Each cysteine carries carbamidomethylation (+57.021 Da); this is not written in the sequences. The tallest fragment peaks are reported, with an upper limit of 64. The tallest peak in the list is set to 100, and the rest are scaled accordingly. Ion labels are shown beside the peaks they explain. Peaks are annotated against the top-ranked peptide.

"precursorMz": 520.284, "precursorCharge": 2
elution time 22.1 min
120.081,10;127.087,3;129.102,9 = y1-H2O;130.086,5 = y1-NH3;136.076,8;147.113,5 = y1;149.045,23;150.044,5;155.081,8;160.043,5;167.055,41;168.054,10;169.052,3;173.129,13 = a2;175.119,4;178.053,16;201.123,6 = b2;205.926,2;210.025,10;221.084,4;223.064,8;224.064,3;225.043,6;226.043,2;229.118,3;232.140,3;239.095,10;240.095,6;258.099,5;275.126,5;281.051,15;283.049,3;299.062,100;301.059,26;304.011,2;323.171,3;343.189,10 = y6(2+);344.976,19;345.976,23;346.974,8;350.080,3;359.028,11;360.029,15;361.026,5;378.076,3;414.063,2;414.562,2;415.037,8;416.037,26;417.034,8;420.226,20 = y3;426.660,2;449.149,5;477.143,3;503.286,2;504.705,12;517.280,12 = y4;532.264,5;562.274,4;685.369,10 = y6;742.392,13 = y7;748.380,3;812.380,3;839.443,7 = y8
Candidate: SLPGPAPCLK (confidence 99%)
Modifications: only the fixed ones
Elemental formula: C46H78N12O13S
Calculated monoisotopic mass: 1038.5532 Da
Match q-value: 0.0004
Protein match: AMP deaminase 2 (AMPD2, Q01433)
Species: Homo sapiens
Residues the ladder does not order: S1-L2, P5-A6, C8-L9

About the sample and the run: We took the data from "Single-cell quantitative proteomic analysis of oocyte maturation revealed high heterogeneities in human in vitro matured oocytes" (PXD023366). The specimen is from Homo sapiens. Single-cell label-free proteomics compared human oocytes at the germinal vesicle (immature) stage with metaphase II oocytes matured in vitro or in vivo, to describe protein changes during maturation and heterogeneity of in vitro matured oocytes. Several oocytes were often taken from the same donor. Experimental condition: material: oocyte (single cell); time: metaphase II; treatment: in vivo maturation. Proteins were digested with trypsin. Instrument and fragmentation method: Q Exactive HF, HCD.